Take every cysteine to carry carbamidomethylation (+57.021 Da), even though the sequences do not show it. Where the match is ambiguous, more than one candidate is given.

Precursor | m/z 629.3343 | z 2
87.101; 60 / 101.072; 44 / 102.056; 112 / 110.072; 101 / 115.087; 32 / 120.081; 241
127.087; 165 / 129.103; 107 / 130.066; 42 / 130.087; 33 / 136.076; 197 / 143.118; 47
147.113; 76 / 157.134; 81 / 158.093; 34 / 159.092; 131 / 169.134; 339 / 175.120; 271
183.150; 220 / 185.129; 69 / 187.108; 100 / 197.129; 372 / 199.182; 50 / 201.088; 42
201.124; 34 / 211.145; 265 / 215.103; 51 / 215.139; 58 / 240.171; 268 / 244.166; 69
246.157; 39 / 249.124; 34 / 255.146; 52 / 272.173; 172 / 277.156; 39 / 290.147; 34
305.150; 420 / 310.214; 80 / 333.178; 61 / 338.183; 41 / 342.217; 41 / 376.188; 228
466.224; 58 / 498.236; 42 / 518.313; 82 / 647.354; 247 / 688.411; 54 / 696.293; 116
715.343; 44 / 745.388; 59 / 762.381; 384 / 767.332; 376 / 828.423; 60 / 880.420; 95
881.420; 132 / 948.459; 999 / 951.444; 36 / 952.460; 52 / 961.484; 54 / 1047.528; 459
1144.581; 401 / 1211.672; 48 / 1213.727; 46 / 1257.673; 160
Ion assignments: 175.120: y1, 272.173: y2, 518.313: y4, 647.354: y5, 762.381: y6, 948.459: y7, 1047.528: y8, 1144.581: y9, 211.145: b2, 310.214: b3, 158.093: y1-NH3, 255.146: y2-NH3, 466.224: y7-NH3(2+), 183.150: a2, 1257.673: precursor, 169.134: internal-PV-CO, 197.129: internal-PV, 376.188: internal-EFV, 498.236: internal-PVWD, 102.056: immonium E, 120.081: immonium F, 159.092: immonium W
Leading candidate: LPVWDEFVPR, 99%
Mods: none
Formula: C61H88N14O15
Calculated monoisotopic mass: 1256.6554 Da
Explained intensity: 60%
Bonds covered: 8 of 9
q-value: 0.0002
Measured neutral mass: 1256.654 Da

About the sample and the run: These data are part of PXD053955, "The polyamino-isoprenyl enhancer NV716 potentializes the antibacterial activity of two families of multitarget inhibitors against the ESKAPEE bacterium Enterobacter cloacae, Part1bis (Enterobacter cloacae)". The sample is from Enterobacter cloacae. Sample details: strain: ATCC 23355; material: cell lysate; extract: streptavidin enrichment of click-labelled proteins. The digestion used trypsin. Acquired on Q Exactive Plus. Fragments with a clear isotope pattern were recalculated as singly charged ions.